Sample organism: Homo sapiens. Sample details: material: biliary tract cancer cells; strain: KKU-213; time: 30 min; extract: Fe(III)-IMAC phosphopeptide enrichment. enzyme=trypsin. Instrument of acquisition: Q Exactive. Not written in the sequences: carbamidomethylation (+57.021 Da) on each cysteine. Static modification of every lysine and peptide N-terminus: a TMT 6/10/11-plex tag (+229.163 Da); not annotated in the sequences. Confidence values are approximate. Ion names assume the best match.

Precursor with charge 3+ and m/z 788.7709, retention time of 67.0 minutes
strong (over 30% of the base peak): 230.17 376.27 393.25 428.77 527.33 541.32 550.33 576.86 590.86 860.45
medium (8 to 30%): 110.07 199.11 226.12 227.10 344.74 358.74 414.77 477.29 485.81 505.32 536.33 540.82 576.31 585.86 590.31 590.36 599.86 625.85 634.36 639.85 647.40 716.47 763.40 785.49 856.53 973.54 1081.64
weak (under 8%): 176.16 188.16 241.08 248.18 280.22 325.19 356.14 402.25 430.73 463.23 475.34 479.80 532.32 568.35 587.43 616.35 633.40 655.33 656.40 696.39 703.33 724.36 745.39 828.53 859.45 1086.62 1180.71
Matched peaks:
mz,ion
376.27,y(1)
505.32,y(2)
634.36,y(3)
763.40,y(4)
860.45,y(5)
430.73,y(5)++
973.54,y(6)
1086.62,y(7)
587.43,b(1)
716.47,b(2)
358.74,b(2)++
590.31,b(6)++
639.85,b(7)++
696.39,b(8)++
616.35,y(3)-H2O
745.39,y(4)-H2O
785.49,b(3)-H3PO4
393.25,b(3)-H3PO4++
856.53,b(4)-H3PO4
428.77,b(4)-H3PO4++
477.29,b(5)-H3PO4++
1081.64,b(6)-H3PO4
541.32,b(6)-H3PO4++
1180.71,b(7)-H3PO4
590.86,b(7)-H3PO4++
647.40,b(8)-H3PO4++
199.11,PE-CO internal
226.12,PQ internal
227.10,PE internal
325.19,PQV internal
356.14,PEE internal
230.17,tag ion
Top hit: KES(+79.97)APQVLLPEEEK
Certainty: almost certain, 99%
Alternative assignments: none
Mods: phosphorylation on S3 | Chemical formula: C94[13C]12H178N20[15N]3O34P | Calculated mass: 2363.2958 Da | Error: -2.1 ppm | Share of listed intensity explained: 66% | Precursor neutral mass: 2363.291 Da